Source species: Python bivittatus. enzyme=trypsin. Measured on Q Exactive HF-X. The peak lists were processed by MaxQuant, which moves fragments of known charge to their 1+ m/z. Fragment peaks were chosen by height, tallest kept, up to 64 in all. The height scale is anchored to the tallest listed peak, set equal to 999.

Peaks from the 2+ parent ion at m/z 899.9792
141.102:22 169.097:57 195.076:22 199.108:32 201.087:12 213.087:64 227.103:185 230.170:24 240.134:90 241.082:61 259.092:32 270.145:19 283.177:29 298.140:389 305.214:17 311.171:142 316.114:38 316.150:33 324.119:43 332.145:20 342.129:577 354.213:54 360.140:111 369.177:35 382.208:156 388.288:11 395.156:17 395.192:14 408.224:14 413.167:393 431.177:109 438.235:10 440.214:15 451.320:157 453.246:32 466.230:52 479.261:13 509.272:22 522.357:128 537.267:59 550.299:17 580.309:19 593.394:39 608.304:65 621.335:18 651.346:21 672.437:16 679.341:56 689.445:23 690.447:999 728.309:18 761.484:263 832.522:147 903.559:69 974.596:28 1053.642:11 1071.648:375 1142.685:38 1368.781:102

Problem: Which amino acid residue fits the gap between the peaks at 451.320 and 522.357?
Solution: Between the peaks lies a gap of 71.037, matching alanine (A), for which the residue mass is 71.037.

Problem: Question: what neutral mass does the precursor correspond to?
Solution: 1797.944 Da, obtained as 2 × (m/z − 1.00728).

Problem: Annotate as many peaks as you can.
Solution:
ion	m/z
y1	451.320
y2	522.357
y3	593.394
y4	690.447
y5	761.484
y6	832.522
y7	903.559
y8	974.596
y9	1071.648
y10	1142.685
y12	1368.781
b2	259.092
b3	360.140
b4	431.177
b7	728.309
y4-H2O	672.437
b2-H2O	241.082
b3-H2O	342.129
b4-H2O	413.167
a3	332.145
internal AP-CO	141.102
internal AP	169.097
internal PE-CO	199.108
internal EA	201.087
internal PE	227.103
internal APA	240.134
internal TAP	270.145
internal APE	298.140
internal APAA	311.171
internal APEA	369.177
internal PAAAA	382.208
internal PEAP	395.192
internal PEAPA	466.230
internal PAAAAP	479.261
internal PEAPAA	537.267
cleaved tag	305.214

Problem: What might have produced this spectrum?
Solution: (+42.01)-SETAPEAPAAAAPAAK(+304.21) (0.99)